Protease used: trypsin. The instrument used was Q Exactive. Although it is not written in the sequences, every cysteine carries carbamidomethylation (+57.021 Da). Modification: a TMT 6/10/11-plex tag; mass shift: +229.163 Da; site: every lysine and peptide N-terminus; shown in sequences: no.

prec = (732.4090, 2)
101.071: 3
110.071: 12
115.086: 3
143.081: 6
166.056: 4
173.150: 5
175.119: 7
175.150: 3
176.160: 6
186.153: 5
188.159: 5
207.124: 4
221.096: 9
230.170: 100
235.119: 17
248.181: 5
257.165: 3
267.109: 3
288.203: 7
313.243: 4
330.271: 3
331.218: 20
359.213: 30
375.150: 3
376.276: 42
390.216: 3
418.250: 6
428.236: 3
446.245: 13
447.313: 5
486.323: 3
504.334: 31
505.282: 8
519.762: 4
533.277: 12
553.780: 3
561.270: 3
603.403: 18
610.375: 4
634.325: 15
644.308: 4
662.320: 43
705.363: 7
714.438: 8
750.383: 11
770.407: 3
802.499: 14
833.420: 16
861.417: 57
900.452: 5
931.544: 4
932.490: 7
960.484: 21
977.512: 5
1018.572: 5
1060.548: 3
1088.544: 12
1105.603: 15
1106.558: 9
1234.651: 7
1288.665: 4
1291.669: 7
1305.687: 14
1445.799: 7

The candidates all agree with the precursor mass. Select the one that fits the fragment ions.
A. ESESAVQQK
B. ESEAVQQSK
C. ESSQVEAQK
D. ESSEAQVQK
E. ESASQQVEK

The peptide is ESSEAQVQK (D).

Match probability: 0.99
Peaks accounted for:
| m/z | ion |
|---|---|
| 376.276 | y1 +K |
| 504.334 | y2 +Q |
| 603.403 | y3 +V |
| 802.499 | y5 +AQ |
| 931.544 | y6 +E |
| 1018.572 | y7 +S |
| 1105.603 | y8 +S |
| 359.213 | b1 +E |
| 446.245 | b2 +S |
| 533.277 | b3 +S |
| 662.320 | b4 +E |
| 861.417 | b6 +AQ |
| 960.484 | b7 +V |
| 1088.544 | b8 +Q |
| 486.323 | y2-H2O |
| 714.438 | y4-NH3 |
| 428.236 | b2-H2O |
| 644.308 | b4-H2O |
| 331.218 | a1 |
| 418.250 | a2 |
| 505.282 | a3 |
| 634.325 | a4 |
| 833.420 | a6 |
| 932.490 | a7 |
| 1060.548 | a8 |
| 375.150 | internal SSEA |
| 101.071 | Q immonium |
| 230.170 | cleaved tag |